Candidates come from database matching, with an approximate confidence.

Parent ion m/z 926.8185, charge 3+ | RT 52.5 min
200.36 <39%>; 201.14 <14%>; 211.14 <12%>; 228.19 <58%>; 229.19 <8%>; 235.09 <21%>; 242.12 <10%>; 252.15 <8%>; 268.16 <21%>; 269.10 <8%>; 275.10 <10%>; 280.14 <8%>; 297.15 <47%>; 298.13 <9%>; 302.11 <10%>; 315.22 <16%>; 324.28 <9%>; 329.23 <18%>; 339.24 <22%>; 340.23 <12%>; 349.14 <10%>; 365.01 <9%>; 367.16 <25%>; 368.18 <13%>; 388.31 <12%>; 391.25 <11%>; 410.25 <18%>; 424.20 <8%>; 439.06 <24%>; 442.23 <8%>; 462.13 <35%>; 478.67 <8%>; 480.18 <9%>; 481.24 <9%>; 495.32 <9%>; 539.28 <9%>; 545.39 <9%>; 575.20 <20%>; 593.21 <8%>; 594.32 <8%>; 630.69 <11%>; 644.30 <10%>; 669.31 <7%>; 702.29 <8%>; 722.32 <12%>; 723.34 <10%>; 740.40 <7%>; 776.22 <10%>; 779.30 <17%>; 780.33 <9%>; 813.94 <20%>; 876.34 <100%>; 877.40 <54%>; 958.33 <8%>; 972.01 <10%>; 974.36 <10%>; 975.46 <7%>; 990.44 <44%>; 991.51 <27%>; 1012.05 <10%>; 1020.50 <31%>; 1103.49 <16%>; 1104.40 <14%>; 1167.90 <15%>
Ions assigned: {"b2": 228.19, "b3-H2O": 297.15, "b3": 315.22, "y3": 391.25, "y4": 462.13, "b9-H2O++": 478.67, "y5": 575.20, "b6": 669.31, "y6": 722.32, "b7": 740.40, "y7": 779.30, "y7 iso1": 780.33, "y8": 876.34, "y8 iso1": 877.40, "b9": 974.36, "b9 iso1": 975.46, "y9": 990.44, "y9 iso1": 991.51, "y10": 1103.49}
Leading candidate: NISIQLAPHNITVNC(cam)LNPGFIATDR [near certain, 99%]
Modifications: carbamidomethylation on C15; Monoisotopic mass: 2777.4283 Da; Precursor error: +1.9 ppm; Matched intensity: 46%; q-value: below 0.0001; Taxon: Bacillus subtilis; Measured neutral mass: 2777.434 Da; Residues whose order the peaks leave open: N1-I2, I4-L6, P8-H9, N10-C15, T23-R25

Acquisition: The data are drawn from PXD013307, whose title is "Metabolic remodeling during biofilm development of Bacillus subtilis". Sample origin: Bacillus subtilis subsp. subtilis NCIB 3610 = ATCC 6051 = DSM 10. The sample: strain: NCIB 3610; material: pellicle biofilm cells; time: 28 h. Enzyme used for proteolysis: trypsin. Ion dissociation was performed by HCD. Fragment masses are of low resolution, good to about 0.5 m/z.